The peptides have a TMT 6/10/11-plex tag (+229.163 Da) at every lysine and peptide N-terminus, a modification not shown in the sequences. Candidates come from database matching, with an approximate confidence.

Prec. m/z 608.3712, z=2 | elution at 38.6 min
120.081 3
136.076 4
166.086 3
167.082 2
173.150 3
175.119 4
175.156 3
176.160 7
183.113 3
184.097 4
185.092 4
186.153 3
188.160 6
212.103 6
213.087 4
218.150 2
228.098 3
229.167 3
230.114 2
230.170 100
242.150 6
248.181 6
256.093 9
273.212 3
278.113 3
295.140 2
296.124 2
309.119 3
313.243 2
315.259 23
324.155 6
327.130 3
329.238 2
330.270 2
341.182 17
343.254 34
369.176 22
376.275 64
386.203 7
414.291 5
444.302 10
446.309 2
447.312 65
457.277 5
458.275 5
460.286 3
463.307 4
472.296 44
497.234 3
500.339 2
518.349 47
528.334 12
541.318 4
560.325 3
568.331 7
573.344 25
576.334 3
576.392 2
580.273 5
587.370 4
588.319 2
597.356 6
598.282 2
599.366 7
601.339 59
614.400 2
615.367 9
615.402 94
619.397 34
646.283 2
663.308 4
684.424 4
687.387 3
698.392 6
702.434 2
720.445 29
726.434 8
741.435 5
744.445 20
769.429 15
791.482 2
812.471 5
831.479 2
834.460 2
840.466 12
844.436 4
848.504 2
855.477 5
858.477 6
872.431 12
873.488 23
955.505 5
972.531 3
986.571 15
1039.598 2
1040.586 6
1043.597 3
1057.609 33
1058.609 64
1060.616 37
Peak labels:
230.170	tag ion
315.259	a1
343.254	b1
369.176	internal EPAA
376.275	y1
444.302	a2
447.312	y2
472.296	b2
500.339	y3-H2O
518.349	y3
573.344	a3
599.366	precursor-H2O++
601.339	b3
615.402	y4
698.392	b4
726.434	y5-H2O
741.435	a5
744.445	y5
769.429	b5
812.471	a6
840.466	b6
855.477	y6-H2O
873.488	y6
Top hit: LEEPAAK
Estimated confidence: low, 50%
Other contenders: IEEPAAK - low, 50%
Observed mass: 1214.728 Da

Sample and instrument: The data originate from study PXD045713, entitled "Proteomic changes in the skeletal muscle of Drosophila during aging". Sample organism: Drosophila melanogaster. The sample: run type: fraction series; strain: w1118; material: thorax (skeletal muscle), male; mixed conditions: age 1 week and 8 weeks; fraction: 9. Proteins were cut into peptides with trypsin. The measurements used Orbitrap Fusion as the mass spectrometer and HCD for fragmentation.